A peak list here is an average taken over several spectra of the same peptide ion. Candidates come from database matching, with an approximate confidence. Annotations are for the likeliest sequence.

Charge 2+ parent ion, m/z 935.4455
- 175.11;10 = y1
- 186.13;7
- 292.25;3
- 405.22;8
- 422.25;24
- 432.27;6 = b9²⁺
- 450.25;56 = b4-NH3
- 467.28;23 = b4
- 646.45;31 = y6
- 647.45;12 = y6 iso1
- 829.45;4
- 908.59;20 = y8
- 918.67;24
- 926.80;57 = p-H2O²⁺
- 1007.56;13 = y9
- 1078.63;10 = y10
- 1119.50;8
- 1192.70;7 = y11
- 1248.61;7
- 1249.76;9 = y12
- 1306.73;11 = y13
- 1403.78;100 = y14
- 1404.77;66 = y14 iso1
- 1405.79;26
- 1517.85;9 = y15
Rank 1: QSHNPGGNAVFDAVTEAR
P(correct): 99%
Modified residues: none
Theoretical neutral mass: 1868.8765 Da
Explained intensity: 80%
Backbone bonds with an ion: 10 of 17

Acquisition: Sample origin: Zea mays. Fragmentation technique: HCD. Fragment tolerance: 0.5 m/z.